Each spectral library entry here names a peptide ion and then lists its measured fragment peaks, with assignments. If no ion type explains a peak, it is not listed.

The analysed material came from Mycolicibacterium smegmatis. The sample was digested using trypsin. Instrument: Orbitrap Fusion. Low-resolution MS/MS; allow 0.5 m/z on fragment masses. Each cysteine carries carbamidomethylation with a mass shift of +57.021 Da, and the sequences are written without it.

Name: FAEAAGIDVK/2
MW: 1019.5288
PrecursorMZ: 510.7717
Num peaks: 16
129.14 44 y1-H2O
147.07 35 y1
191.15 88 a2
219.13 100 b2
246.20 51 y2
348.42 43 b3
361.28 36 y3
401.24 24 b4-H2O
474.30 27 y4
531.38 23 y5
547.25 25 b6
602.33 31 y6
660.27 33 b7
673.41 37 y7
802.46 28 y8
873.47 22 y9
Confidence: 99%

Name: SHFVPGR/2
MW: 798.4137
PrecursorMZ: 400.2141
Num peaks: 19
120.22 3 F immonium
157.15 3 y1-H2O
158.17 8 y1-NH3
175.15 40 y1
197.15 33 a2
207.15 12 b2-H2O
225.17 98 b2
232.19 5 y2
312.17 63 y3-NH3
329.22 59 y3
354.19 6 b3-H2O
356.77 12 y6^2
372.20 25 b3
411.28 4 y4-NH3
428.30 42 y4
429.30 7 y4 iso1
471.28 1 b4
575.34 100 y5
576.32 23 y5 iso1
Confidence: 99%

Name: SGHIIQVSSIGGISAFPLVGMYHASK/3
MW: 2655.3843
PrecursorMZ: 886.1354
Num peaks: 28
136.13 12 Y immonium
282.13 38 b3
288.24 15 y3-NH3
395.27 21 b4
442.19 23 y4
508.25 19 b5
540.50 13 b11^2
552.00 29 y10^2
569.05 16 b12^2
605.25 15 y5
625.63 15 b13^2 or y11^2
636.41 25 b6
735.45 33 b7
736.43 19 y6
793.37 49 y7
794.38 18 y7 iso1
822.48 21 b8
891.49 12 b9-H2O
892.48 34 y8
893.48 19 y8 iso1
909.55 12 b9
1004.55 24 b10-H2O
1022.58 12 b10
1102.66 100 y10
1103.70 67 y10 iso1
1136.68 35 b12
1137.67 22 b12 iso1
1249.68 24 y11 or b13
Confidence: 99%